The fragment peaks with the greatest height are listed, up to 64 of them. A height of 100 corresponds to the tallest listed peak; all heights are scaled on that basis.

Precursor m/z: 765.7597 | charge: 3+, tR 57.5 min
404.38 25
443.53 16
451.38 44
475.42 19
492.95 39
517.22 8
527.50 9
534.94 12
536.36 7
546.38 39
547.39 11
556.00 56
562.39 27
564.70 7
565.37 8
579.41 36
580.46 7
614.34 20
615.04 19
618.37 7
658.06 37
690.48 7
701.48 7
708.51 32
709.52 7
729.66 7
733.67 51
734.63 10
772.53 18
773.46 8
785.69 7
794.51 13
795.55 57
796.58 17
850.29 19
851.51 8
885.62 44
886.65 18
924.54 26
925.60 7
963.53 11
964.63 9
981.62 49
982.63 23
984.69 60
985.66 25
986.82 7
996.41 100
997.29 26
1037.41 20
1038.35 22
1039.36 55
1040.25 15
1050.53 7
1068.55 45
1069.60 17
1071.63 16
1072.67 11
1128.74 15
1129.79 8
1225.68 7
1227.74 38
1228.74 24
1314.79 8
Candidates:
* (itraq8)-VAAPEIVSGVSGESEQK(itraq8)	near certain, 99%
Mods: an iTRAQ 8-plex tag on the N-terminus and an iTRAQ 8-plex tag on K17
Intensity explained: 69%
Cleavages seen: 15 of 16
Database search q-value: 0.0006
Protein match: Nuclear VCP-like (Nvl, A0ABK0LVZ7)
Protein positions: 328-344
Measured neutral mass: 2294.257 Da
Order taken from the database: P4-E5
Fragment ions: 404.38 [b1], 443.53 [b6^2+], 451.38 [y1], 475.42 [b2], 527.50 [b8-H2O^2+], 534.94 [y7^2+], 536.36 [b8^2+], 546.38 [b3], 547.39 [b3 13C], 556.00 [b9-H2O^2+], 562.39 [y2-NH3], 579.41 [y2], 580.46 [y2 13C], 614.34 [b10^2+], 658.06 [b11^2+], 690.48 [y3-H2O], 708.51 [y3], 709.52 [y3 13C], 772.53 [b5], 773.46 [b5 13C], 785.69 [b14-H2O^2+], 794.51 [b14^2+], 795.55 [y4], 796.58 [y4 13C], 885.62 [b6], 886.65 [b6 13C], 924.54 [y5], 925.60 [y5 13C], 963.53 [y6-H2O], 964.63 [y6-H2O 13C], 981.62 [y6], 982.63 [y6 13C], 984.69 [b7], 985.66 [b7 13C], 1050.53 [y7-H2O], 1068.55 [y7], 1069.60 [y7 13C], 1071.63 [b8], 1072.67 [b8 13C], 1128.74 [b9], 1129.79 [b9 13C], 1227.74 [b10], 1228.74 [b10 13C], 1314.79 [b11]

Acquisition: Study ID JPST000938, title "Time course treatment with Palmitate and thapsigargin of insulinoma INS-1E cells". In terms of species, the sample is from Rattus rattus. The sample: material: INS-1E insulinoma cells; strain: INS-1E. For digestion, trypsin was used. Instrument used: LTQ Orbitrap Velos. Fragmentation used: CID. Fragment tolerance: 0.5 m/z.